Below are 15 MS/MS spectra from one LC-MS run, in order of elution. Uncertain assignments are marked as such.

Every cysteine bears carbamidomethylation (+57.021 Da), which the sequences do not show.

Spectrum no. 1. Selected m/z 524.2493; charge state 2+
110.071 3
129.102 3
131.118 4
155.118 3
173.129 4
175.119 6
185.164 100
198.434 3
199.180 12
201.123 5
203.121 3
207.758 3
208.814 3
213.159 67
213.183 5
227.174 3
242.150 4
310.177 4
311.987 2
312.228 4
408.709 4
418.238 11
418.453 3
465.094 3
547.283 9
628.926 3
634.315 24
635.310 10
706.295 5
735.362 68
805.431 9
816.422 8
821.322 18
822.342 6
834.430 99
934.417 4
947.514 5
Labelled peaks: none made
Possible sequences: not identified

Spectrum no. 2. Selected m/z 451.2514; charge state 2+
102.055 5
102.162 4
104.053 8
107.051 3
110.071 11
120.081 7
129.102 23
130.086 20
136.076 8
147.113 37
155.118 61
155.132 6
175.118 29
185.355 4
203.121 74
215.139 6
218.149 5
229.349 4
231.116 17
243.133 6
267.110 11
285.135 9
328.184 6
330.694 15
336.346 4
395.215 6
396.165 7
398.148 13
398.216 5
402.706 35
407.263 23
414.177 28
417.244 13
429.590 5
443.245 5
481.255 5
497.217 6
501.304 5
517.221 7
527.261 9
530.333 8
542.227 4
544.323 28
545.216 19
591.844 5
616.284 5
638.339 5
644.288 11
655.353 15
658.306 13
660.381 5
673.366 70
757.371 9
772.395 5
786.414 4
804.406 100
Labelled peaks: none made
Possible sequences: no confident match
A peptide near this m/z would explain some peaks: VMEHFIK/2 at m/z 452.24, with y1 147.113, b2 231.116, y3 407.263, b4 497.217, y4 544.323, b5 644.288, y5 673.366, b6 757.371, y6 804.406

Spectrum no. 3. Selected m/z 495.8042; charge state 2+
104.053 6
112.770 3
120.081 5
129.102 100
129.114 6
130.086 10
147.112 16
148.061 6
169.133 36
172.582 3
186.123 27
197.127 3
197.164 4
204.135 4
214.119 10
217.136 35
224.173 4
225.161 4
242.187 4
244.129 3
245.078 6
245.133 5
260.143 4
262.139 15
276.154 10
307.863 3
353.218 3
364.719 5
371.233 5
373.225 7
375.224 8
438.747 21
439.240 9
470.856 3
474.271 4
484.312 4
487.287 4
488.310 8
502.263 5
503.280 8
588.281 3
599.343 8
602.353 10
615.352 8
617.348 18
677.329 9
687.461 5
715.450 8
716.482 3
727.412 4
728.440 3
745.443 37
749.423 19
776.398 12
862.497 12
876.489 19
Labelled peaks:
- 147.112: y1
- 749.423: y6
- 862.497: y7
- 242.187: b2
- 371.233: b3
- 502.263: b4
- 129.102: y1-H2O
- 130.086: y1-NH3
- 224.173: b2-H2O
- 225.161: b2-NH3
- 353.218: b3-H2O
- 474.271: a4
- 487.287: prec-NH3^2
- 104.053: M immonium
Possible sequences:
1. KLEMKTLK (moderate, 80%)
Likely also present: LMKEILDK/2 at m/z 495.29, with b2 245.133, y2 262.139, b3 373.225, y3 375.224, y4 488.310, b5 615.352, y5 617.348, y6 745.443

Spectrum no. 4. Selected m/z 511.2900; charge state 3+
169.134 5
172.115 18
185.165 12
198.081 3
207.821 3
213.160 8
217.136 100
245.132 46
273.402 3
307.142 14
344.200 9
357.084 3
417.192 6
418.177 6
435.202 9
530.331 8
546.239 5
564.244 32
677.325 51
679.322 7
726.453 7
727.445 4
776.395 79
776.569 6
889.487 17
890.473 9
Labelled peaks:
- 435.202: y3
- 564.244: y4
- 677.325: y5
- 727.445: b7
- 417.192: y3-H2O
- 418.177: y3-NH3
- 546.239: y4-H2O
Possible sequences:
1. DITVAVKKLEEMR (moderate, 70%)

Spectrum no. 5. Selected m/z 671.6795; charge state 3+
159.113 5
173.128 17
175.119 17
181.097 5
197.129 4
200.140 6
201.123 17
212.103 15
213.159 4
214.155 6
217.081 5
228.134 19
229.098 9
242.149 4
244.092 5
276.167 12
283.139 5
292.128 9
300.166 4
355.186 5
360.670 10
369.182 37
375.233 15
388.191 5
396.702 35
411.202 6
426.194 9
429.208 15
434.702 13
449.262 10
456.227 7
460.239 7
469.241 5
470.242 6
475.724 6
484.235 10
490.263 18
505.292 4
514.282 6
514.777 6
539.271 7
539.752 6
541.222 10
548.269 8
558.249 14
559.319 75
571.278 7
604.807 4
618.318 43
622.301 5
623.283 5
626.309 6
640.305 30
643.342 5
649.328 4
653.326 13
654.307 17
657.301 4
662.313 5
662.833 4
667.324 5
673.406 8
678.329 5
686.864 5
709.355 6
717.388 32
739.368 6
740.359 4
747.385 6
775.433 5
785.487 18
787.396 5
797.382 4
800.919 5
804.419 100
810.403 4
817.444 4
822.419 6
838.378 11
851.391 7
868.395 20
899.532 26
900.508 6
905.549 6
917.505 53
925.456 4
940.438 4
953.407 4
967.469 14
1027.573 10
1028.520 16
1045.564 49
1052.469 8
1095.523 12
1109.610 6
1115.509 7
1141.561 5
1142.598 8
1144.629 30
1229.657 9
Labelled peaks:
- 175.119: y1
- 276.167: y2
- 375.233: y3
- 490.263: y4
- 618.318: y5
- 717.388: y6
- 804.419: y7
- 917.505: y8
- 1045.564: y9
- 1144.629: y10
- 686.864: y12^2
- 300.166: b3
- 429.208: b4
- 640.305: b6
- 369.182: b7^2
- 868.395: b8
- 434.702: b8^2
- 967.469: b9
- 484.235: b9^2
- 1095.523: b10
- 548.269: b10^2
- 604.807: b11^2
- 787.396: y7-NH3
- 514.282: y9-H2O^2
- 283.139: b3-NH3
- 411.202: b4-H2O
- 623.283: b6-NH3
- 360.670: b7-NH3^2
- 475.724: b9-NH3^2
- 539.752: b10-NH3^2
- 173.128: int(LS-CO)
- 200.140: int(VQ-CO)
- 201.123: int(LS)
- 212.103: int(PN)
- 214.155: int(QL-CO)
- 228.134: int(VQ)
- 242.149: int(QL)
- 244.092: int(QD)
- 456.227: int(PMVQ)
- 469.241: int(NKEP)
- 667.324: int(PNPMVQ)
Possible sequences:
1. GNKEPNPMVQLSVQDVTR as its M+1 isotope (high, 90%)

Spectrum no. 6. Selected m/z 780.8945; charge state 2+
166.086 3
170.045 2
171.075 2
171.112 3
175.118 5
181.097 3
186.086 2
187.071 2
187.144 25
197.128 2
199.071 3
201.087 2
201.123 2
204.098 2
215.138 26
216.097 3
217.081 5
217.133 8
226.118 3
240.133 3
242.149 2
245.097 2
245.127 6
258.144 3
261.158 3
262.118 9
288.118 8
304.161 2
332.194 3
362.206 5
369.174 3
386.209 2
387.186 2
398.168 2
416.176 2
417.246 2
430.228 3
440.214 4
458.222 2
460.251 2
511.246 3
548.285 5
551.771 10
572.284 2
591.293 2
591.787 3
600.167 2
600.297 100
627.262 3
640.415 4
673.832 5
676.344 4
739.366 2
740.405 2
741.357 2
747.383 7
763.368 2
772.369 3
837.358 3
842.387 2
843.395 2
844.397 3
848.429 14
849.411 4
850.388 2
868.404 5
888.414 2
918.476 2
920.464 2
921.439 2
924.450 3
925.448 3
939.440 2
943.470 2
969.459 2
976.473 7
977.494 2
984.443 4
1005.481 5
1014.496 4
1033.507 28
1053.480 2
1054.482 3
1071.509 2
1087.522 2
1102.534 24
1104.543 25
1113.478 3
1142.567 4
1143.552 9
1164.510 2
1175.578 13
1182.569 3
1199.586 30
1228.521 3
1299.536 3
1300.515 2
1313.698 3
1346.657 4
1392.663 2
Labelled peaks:
- 175.118: y1
- 304.161: y2
- 458.222: y7^2
- 1142.567: y9
- 1199.586: y10
- 600.297: y10^2
- 1346.657: y11
- 673.832: y11^2
- 215.138: b2
- 362.206: b3
- 1182.569: y10-NH3
- 591.293: y10-H2O^2
- 591.787: y10-NH3^2
- 197.128: b2-H2O
- 187.144: a2
Possible sequences:
1. TIFGNLNPVWDER (very low, 30%)
Likely also present: GLSEAAGQTAQMLER/2 at m/z 781.38, with b2 171.112, b3 258.144, y3 417.246, y4 548.285, y5 676.344, y6 747.383, y7 848.429, b11 1014.496

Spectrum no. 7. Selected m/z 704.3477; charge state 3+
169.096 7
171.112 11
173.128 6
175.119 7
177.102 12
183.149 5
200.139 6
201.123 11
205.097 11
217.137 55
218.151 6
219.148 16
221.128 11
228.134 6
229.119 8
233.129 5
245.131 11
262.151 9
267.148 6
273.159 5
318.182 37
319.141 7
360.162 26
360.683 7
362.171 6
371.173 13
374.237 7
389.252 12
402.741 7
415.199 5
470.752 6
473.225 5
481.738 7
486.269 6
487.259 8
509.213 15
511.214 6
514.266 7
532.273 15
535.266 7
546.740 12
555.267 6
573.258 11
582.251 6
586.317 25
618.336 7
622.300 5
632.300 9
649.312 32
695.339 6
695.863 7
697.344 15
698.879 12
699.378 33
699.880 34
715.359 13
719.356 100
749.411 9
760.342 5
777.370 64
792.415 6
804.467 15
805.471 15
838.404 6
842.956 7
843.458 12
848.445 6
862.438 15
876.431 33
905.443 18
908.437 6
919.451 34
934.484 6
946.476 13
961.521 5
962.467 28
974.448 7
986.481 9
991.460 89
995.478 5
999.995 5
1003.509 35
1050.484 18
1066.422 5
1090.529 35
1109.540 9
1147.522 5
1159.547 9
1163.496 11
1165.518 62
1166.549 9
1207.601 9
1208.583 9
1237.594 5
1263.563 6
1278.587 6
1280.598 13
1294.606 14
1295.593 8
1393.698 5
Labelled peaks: none made
Possible sequences: no reliable match
A peptide near this m/z would explain some peaks: MIDMGFEPDVQK/2 at m/z 705.32, with b2 245.131, b3 360.162, y3 374.237, y5 586.317, y6 715.359, y8 919.451, y10 1165.518

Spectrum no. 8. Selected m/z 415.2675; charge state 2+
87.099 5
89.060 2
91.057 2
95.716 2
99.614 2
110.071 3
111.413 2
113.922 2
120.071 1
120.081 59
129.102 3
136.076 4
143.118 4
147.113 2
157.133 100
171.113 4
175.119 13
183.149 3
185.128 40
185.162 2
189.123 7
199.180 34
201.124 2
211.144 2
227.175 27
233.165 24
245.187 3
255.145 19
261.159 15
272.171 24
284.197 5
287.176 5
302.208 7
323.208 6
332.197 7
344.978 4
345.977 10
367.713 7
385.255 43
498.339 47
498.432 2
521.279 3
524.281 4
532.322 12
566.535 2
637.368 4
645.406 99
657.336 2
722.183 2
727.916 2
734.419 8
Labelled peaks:
- 175.119: y1
- 272.171: y2
- 385.255: y3
- 498.339: y4
- 645.406: y5
- 323.208: y5^2
- 185.128: b2
- 332.197: b3
- 255.145: y2-NH3
- 157.133: a2
- 183.149: int(IP-CO)
- 199.180: int(LI-CO)
- 211.144: int(IP)
- 227.175: int(LI)
- 233.165: int(LF-CO)
- 261.159: int(LF)
- 120.081: F immonium
Possible sequences:
1. ALFLIPR (moderate, 70%)

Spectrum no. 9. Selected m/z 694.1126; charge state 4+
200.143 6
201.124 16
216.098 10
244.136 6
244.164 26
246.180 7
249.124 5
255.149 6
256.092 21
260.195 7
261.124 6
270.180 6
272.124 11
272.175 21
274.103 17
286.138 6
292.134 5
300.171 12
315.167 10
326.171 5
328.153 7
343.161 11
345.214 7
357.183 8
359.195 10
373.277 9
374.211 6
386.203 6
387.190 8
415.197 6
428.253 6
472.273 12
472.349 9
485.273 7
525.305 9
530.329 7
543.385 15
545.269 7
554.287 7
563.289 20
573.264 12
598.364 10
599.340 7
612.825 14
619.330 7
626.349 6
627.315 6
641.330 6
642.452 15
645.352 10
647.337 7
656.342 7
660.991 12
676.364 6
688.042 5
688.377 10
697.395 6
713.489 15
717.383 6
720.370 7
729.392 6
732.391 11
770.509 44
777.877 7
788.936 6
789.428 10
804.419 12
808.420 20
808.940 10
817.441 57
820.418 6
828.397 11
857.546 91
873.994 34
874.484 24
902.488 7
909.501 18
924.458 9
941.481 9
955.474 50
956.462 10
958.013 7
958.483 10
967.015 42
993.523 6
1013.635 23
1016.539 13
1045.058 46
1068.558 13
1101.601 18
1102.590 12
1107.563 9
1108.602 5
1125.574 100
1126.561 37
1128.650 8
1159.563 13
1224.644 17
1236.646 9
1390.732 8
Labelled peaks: none made
Possible sequences: unidentified
A peptide near this m/z would explain some peaks: KGEPITVDDLGVSGAVAVLLK/3 at m/z 694.40, with y2 260.195, b3 315.167, y4 472.349, b5 525.305, y5 543.385, b6 626.349, y6 642.452, y7 713.489, y8 770.509, y9 857.546, b9 955.474, y11 1013.635, b10 1068.558, b11 1125.574, b12 1224.644

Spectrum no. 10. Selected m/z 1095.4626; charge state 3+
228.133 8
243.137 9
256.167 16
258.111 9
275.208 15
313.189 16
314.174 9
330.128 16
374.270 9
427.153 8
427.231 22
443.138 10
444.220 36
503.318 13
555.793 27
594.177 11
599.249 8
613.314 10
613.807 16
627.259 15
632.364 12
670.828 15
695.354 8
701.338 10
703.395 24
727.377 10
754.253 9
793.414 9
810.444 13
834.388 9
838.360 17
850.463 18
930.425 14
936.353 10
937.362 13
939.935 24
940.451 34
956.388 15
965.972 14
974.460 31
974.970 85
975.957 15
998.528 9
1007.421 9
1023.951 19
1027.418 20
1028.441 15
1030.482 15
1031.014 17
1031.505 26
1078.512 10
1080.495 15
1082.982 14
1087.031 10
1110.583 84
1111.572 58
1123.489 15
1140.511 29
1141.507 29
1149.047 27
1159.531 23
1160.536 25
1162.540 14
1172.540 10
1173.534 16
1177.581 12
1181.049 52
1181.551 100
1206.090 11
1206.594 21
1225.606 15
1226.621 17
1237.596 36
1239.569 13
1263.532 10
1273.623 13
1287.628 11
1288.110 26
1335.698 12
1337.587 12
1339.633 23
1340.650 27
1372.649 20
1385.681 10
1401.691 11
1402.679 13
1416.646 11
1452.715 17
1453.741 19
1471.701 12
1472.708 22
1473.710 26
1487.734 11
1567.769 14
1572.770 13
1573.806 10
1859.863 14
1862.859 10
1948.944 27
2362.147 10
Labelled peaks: none made
Possible sequences: unknown

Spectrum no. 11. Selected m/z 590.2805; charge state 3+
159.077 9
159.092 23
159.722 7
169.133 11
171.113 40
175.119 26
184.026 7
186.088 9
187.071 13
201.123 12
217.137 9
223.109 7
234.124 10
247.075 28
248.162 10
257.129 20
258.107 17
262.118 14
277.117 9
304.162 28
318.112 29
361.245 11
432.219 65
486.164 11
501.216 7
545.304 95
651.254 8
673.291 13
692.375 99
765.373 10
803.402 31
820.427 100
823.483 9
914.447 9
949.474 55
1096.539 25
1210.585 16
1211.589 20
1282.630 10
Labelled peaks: none made
Possible sequences: unassigned

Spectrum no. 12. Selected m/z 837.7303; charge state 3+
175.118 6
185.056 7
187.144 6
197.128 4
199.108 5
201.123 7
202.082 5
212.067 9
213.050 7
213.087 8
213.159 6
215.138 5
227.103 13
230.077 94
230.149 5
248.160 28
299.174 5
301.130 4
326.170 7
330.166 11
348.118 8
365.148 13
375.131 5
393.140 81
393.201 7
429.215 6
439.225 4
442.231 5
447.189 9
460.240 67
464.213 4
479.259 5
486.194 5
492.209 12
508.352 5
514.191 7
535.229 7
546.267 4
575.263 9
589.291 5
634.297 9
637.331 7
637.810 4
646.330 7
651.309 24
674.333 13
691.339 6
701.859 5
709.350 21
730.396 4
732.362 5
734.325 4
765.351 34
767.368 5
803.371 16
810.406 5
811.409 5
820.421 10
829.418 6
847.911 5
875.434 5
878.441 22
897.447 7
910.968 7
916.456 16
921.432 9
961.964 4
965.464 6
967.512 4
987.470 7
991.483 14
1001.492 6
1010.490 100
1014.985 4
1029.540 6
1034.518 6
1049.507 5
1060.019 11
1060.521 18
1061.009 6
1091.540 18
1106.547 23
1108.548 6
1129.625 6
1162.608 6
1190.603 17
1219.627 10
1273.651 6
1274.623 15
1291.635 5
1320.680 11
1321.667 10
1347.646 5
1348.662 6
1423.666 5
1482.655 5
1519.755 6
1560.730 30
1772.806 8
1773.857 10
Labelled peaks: none made
Possible sequences: no peptide assigned

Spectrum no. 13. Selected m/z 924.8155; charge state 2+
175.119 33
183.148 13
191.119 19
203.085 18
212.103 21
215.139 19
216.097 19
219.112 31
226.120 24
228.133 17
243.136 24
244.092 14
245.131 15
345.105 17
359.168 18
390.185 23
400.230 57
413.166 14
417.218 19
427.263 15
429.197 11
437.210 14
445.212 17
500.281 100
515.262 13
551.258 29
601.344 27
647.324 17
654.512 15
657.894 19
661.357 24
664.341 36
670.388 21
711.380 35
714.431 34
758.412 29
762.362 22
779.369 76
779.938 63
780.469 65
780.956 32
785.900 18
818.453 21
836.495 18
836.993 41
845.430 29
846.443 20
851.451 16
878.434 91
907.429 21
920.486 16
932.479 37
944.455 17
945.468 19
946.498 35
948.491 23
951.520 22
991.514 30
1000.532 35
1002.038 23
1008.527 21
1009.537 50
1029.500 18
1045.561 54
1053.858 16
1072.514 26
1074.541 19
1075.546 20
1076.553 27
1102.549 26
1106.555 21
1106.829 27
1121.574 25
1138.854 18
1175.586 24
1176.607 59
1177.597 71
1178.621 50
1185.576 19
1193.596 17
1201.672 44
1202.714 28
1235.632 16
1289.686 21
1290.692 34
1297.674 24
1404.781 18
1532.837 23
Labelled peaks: none made
Possible sequences: no peptide assigned

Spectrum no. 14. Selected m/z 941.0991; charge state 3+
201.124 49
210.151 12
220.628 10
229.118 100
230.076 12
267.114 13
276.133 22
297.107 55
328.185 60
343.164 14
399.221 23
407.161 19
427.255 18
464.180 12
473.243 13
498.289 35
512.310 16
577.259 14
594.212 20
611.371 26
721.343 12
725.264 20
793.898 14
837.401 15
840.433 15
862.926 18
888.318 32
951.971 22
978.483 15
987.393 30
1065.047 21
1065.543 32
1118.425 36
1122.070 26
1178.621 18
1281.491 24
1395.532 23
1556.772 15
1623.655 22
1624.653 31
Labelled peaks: none made
Possible sequences: none found

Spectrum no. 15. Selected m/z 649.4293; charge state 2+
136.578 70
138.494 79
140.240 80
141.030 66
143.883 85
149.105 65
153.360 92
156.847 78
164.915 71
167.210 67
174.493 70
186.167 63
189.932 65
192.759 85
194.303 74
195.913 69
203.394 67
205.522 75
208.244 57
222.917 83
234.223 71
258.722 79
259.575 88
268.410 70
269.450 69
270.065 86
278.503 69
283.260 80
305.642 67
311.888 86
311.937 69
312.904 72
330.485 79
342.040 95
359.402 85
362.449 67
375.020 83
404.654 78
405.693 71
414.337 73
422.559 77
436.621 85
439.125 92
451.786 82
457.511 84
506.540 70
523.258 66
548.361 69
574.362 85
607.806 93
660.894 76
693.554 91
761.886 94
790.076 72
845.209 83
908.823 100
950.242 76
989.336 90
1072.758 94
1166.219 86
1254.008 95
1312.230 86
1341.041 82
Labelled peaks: none made
Possible sequences: unassigned

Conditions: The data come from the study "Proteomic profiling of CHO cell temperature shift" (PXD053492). The biological source of the sample is Cricetulus griseus. Conditions of this sample: strain: CHO-K1 (monoclonal antibody producing); material: cells; medium: SFM-II; treatment: 37 °C (no shift). Digestion: trypsin. How were the spectra acquired? On Orbitrap Eclipse, using HCD.